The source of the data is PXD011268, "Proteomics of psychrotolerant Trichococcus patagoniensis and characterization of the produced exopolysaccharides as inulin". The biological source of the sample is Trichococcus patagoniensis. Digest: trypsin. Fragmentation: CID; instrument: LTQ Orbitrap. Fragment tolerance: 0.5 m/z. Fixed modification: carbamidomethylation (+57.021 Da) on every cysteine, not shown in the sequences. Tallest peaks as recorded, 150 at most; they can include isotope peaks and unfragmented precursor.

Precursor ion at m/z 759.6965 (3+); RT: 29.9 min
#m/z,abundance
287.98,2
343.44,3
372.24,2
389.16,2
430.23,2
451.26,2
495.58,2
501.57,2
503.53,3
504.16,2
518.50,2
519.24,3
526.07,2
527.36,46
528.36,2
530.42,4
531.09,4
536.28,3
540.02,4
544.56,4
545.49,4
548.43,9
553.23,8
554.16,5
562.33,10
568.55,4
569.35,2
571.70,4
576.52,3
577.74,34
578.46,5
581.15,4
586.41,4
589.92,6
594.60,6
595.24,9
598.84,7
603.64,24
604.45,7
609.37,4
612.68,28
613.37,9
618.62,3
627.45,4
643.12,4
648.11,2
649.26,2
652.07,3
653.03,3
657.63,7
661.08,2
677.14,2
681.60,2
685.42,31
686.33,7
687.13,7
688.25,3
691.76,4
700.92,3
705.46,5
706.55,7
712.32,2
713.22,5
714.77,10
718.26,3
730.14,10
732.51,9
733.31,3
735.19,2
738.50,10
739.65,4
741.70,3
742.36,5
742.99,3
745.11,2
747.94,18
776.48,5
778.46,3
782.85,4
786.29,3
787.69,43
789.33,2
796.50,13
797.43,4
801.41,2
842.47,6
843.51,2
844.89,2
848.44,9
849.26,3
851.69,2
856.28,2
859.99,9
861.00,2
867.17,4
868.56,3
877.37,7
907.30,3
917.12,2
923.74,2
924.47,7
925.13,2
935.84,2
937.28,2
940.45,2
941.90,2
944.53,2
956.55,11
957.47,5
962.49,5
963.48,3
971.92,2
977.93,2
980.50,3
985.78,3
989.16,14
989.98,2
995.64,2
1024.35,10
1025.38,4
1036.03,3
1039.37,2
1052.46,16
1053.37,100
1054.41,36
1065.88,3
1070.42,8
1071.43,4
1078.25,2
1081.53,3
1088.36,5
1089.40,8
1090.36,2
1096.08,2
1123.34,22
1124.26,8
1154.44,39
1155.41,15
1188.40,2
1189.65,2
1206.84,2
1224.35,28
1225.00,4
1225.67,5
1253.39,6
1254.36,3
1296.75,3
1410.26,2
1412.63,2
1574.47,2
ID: AGKEGM(+15.99)SVTFVTPNEM(+15.99)DYLR
Certainty: near certain, 99%
Close rivals: none in contention
Modifications: oxidation on M6 and oxidation on M16; Monoisotopic mass: 2276.0453 Da; Precursor error: +9.8 ppm; Share of listed intensity explained: 45%; Cleavages seen: 8 of 19; Protein's organism: Trichococcus patagoniensis
Explained peaks: y8 = 1053.37; y8++ = 527.36; y9 = 1154.44; y8 isotope = 1054.41; y9++ = 577.74; b12++ = 612.68; b12 = 1224.35; b12-H2O++ = 603.64; b11 = 1123.34; b19++ = 1052.46; y9 isotope = 1155.41; y7 = 956.55; b10 = 1024.35; b11++ = 562.33; y19-H2O+++ = 730.14; b11 isotope = 1124.26; b9 = 877.37; y10 = 1253.39; y5 = 713.22; y7 isotope = 957.47; b10 isotope = 1025.38; y10 isotope = 1254.36; y3 = 451.26